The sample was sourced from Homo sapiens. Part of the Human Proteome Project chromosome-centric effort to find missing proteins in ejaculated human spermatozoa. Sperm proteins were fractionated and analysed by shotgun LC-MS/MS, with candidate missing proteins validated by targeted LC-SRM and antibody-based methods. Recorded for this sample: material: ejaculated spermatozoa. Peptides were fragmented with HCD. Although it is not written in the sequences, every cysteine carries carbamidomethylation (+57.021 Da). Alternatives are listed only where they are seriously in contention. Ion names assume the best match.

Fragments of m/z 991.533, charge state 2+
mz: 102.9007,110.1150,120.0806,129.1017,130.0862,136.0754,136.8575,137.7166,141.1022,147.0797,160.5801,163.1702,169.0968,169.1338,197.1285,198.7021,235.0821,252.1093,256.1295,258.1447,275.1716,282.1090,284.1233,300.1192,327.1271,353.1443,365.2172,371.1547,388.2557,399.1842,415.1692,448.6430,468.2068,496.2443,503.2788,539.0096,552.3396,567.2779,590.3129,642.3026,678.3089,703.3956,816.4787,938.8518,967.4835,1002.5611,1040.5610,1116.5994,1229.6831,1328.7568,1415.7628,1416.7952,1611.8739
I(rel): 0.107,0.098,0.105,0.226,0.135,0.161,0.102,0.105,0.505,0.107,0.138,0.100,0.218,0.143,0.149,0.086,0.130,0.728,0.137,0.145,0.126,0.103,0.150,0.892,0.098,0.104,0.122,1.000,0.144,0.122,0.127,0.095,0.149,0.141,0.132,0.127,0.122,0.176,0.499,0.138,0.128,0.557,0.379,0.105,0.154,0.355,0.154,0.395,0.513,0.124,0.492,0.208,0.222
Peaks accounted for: 275.1716 y2 | 388.2557 y3 | 503.2788 y4 | 590.3129 y5 | 703.3956 y6 | 816.4787 y7 | 1002.5611 y8 | 1116.5994 y9 | 1229.6831 y10 | 1328.7568 y11 | 169.0968 b2 | 256.1295 b3 | 371.1547 b4 | 468.2068 b5 | 567.2779 b6 | 129.1017 y1-H2O | 130.0862 y1-NH3 | 258.1447 y2-NH3 | 353.1443 b4-H2O | 141.1022 a2 | 169.1338 internal PV-CO | 197.1285 internal PV | 282.1090 internal PSD-H2O | 300.1192 internal PSD | 399.1842 internal SDPV
Proposed peptide: APSDPVSVLNWLLSDLQK
Posterior probability: 99%
Calculated monoisotopic mass: 1981.0520 Da
Explained intensity: 62%
Bonds covered: 15 of 17
Protein match: A-kinase anchor protein 4 (AKAP4, Q5JQC9)
Protein positions: 103-120